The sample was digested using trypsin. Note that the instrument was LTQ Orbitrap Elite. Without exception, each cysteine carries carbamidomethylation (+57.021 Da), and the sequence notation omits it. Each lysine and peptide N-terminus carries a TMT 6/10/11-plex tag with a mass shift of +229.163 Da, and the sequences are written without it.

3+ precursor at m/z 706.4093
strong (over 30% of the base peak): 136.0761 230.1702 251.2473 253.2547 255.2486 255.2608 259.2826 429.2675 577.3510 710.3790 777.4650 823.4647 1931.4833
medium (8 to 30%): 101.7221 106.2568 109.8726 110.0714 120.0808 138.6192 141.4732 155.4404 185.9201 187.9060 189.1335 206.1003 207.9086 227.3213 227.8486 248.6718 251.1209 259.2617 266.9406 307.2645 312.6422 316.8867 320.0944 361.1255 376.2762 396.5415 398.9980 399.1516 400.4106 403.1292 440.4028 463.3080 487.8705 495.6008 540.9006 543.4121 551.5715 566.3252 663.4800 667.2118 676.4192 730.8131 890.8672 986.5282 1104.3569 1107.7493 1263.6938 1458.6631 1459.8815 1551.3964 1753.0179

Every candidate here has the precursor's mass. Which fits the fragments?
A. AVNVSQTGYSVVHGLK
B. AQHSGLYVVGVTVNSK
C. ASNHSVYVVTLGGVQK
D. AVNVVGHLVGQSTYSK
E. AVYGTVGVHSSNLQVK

B, peptide AQHSGLYVVGVTVNSK.

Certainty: very strong, 99%
Annotated peaks: 110.07 [imm H], 136.08 [imm Y], 230.17 [tag ion], 376.28 [y1], 429.27 [b2], 463.31 [y2], 566.33 [b3], 577.35 [y3], 676.42 [y4], 710.38 [b5], 777.47 [y5], 823.46 [b6], 986.53 [b7]